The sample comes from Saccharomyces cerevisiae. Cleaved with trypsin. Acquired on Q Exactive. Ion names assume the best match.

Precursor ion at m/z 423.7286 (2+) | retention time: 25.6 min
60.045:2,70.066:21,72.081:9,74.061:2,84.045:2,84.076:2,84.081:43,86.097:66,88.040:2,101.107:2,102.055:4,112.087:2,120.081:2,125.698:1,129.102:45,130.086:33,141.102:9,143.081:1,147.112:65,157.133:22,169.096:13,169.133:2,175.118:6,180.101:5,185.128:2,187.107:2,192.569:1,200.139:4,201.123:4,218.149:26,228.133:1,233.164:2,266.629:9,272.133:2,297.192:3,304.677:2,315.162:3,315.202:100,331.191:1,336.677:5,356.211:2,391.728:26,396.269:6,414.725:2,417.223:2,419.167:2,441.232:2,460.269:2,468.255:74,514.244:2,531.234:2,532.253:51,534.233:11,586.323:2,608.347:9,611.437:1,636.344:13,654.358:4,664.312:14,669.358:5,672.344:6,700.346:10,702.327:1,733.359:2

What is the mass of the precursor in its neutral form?
Neutral mass: 845.443 Da; formula: (m/z − 1.00728) × 2.

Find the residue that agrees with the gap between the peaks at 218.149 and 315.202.
gap=97.053; residue=proline (P); residue mass=97.053

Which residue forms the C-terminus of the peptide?
K, lysine.

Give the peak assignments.
70.066,imm. P
84.081,imm. K-NH3
86.097,imm. L/I
88.040,imm. D
101.107,imm. K
112.087,imm. R-NH3
129.102,y1-H2O
130.086,y1-NH3
141.102,int PA-CO
147.112,y1
169.096,int PA
200.139,y2-H2O
201.123,y2-NH3
218.149,y2
266.629,b4++
272.133,int RD
297.192,y3-H2O
315.162,b5++
315.202,y3
391.728,parent-CH4SO++
414.725,parent-H2O++
417.223,b3
419.167,int M(+15.99)RD
468.255,b4-CH4SO
514.244,b4-H2O
532.253,b4
586.323,y5
636.344,b6-CH4SO
672.344,a6
700.346,b6
733.359,y6

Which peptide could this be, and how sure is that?
1. IM(+15.99)RDPAK (high, 99%)